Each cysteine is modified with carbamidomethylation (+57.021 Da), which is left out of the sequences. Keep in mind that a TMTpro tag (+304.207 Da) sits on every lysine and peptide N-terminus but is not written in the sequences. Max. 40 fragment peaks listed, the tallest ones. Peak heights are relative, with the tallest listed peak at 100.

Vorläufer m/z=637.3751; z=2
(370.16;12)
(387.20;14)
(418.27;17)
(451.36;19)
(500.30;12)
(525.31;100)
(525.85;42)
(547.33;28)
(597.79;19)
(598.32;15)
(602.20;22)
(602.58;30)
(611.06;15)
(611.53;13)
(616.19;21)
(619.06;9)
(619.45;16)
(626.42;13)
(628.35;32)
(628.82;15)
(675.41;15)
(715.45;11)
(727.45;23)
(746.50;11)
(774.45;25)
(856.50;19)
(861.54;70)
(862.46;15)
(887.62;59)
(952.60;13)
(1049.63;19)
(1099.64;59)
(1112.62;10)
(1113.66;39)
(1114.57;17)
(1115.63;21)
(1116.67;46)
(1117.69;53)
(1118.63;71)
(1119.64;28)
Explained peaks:
mz,ion
387.20,y3
500.30,y4
727.45,y6
856.50,y7
418.27,b1
547.33,b2
675.41,b3
774.45,b4
887.62,b5
1099.64,b7
370.16,y3-NH3
746.50,a4
628.35,parent-H2O^2
Top candidate: LEQVLPDR 99%
Monoisotopic mass: 1272.7362 Da
Cleavages seen: 6 of 7
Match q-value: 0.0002
Species: Streptomyces formicae
Stretches of unproven order: P6-D7

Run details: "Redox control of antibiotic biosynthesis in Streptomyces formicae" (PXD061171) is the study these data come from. This sample is of Streptomyces formicae origin. Sample conditions: material: whole-cell biomass; medium: SFM agar; time: 5 days growth. Digest: trypsin. The fragmentation method was CID, and the measurements were made on Orbitrap Eclipse. The fragment scans are low resolution (about ±0.5 m/z).